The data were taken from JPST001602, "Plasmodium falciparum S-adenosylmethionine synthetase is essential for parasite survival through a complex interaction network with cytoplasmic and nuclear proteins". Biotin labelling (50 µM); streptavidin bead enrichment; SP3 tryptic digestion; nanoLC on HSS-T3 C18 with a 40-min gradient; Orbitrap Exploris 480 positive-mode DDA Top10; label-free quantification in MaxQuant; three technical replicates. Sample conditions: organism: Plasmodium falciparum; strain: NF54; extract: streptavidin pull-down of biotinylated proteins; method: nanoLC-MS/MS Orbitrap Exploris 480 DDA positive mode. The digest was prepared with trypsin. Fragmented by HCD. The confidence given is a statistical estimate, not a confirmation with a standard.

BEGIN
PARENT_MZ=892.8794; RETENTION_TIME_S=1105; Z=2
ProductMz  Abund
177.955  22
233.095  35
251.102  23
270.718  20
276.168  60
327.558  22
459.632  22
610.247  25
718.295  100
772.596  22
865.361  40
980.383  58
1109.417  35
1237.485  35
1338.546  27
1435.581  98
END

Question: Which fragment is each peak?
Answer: 276.17 y2, 865.36 y7, 980.38 y8, 1109.42 y9, 1237.49 y10, 1338.55 y11, 1435.58 y12, 718.30 y12(2+), 251.10 b2, 610.25 y10-H2O(2+), 233.10 b2-H2O

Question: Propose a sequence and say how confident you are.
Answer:
1. YSVPTQEDEEESDTR (confidence 99%)

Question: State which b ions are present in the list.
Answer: b2.